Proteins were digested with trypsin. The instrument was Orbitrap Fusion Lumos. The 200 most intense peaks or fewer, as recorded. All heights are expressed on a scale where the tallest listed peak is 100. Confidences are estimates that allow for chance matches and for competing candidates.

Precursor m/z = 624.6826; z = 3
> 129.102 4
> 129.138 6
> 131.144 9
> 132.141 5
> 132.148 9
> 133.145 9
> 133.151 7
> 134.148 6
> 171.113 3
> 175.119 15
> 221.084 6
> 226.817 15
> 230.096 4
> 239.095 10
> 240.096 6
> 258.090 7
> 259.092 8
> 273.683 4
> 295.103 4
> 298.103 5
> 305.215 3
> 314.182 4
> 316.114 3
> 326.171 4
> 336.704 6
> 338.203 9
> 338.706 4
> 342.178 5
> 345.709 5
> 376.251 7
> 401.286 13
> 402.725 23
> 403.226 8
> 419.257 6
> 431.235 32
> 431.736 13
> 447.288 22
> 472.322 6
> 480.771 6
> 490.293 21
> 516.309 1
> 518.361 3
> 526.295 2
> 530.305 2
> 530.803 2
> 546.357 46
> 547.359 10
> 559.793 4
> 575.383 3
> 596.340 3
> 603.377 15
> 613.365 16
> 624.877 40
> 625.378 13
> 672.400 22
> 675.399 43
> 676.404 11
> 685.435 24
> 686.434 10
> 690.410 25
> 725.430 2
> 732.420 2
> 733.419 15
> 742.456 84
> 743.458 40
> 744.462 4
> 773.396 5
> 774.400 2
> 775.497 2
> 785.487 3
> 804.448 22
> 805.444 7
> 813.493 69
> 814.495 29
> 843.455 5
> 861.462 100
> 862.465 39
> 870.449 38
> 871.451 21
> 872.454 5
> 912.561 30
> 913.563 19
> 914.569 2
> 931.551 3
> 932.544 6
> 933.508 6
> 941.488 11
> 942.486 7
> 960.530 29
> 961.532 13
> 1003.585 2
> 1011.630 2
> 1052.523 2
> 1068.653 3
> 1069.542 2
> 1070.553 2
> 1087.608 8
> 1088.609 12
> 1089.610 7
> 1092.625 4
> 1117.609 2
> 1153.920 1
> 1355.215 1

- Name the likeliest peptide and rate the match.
  1) [+304.2071]-NALSLQAPC[+57.0215]PDIIR (0.99)

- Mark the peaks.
  870.45  y7
690.41  b4
672.40  b4-H2O
490.29  b2
871.45  y7 M+1
613.37  y5
175.12  y1
603.38  b3
401.29  y3
941.49  y8
133.15  reporter
132.15  reporter
131.14  reporter
133.15  reporter
942.49  y8 M+1
129.14  reporter
134.15  reporter
419.26  b1
132.14  reporter
773.40  y6
872.45  y7 M+2
326.17  int(PDI)
305.22  tag ion
931.55  b6
596.34  y5-NH3
575.38  a3
785.49  b5-H2O
774.40  y6 M+1
1052.52  y9-NH3
1069.54  y9
1070.55  y9 M+1
516.31  y4

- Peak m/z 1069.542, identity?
  The peak at m/z 1069.542 comes from y9, that is, the last 9 residues (QAPCPDIIR), charge 1+.